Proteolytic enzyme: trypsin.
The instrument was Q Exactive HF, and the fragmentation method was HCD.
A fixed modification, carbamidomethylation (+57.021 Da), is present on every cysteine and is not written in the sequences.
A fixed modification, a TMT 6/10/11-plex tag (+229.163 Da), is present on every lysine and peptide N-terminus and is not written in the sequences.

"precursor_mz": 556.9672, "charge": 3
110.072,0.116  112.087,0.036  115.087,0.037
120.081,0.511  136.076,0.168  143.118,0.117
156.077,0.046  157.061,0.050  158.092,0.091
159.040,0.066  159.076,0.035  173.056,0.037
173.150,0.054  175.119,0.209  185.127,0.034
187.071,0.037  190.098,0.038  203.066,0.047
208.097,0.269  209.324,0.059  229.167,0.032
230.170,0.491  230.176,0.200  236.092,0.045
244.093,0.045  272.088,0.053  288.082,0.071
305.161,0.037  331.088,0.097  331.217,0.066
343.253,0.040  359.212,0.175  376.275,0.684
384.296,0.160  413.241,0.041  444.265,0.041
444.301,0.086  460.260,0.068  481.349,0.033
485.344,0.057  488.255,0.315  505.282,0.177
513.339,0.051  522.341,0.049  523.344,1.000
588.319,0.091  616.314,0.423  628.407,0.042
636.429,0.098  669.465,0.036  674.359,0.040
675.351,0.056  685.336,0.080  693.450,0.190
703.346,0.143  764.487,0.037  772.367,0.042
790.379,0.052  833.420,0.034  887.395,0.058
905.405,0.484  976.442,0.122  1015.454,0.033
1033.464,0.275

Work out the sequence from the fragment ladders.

The precursor ion at m/z 556.9672 carries charge 3+, so its neutral mass is 1667.880 Da.

The y ions, taken from the C-terminus, build up from water plus a proton (19.018):
y1 376.275: +357.257 = K(+229.16)
y2 523.344: +147.069 = F
y3 636.429: +113.085 = L/I
y4 693.450: +57.021 = G
y5 764.487: +71.037 = A
Subtracting the last y ion from MH+: 904.40 = an unread stretch

Starting from a proton (1.007), the b series reads from the N-terminus:
b1 359.212: +358.205 = E with the terminal +229.16
b2 488.255: +129.043 = E
b3 616.314: +128.059 = Q
b4 703.346: +87.032 = S
b5 790.379: +87.033 = S
b6 905.405: +115.026 = D
b7 976.442: +71.037 = A
b8 1033.464: +57.022 = G
From the end of the b ladder to the whole peptide (MH+, less water): 617.41 = an unread stretch

EEQSSDAGLFK matches; calculated mass 1667.877 Da. These steps cannot tell L from I.

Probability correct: 99%
Fragment annotation: Imm-F = 120.081 | int. DA-CO = 159.076 | int. DA = 187.071 | int. SD = 203.066 | tag ion = 230.170 | int. DAG = 244.093 | a1 = 331.217 | b1 = 359.212 | y1 = 376.275 | a2 = 460.260 | b2 = 488.255 | y2 = 523.344 | a3 = 588.319 | b3 = 616.314 | y3 = 636.429 | a4 = 675.351 | b4-H2O = 685.336 | y4 = 693.450 | b4 = 703.346 | y5 = 764.487 | b5-H2O = 772.367 | b5 = 790.379 | b6-H2O = 887.395 | b6 = 905.405 | b7 = 976.442 | b8-H2O = 1015.454 | b8 = 1033.464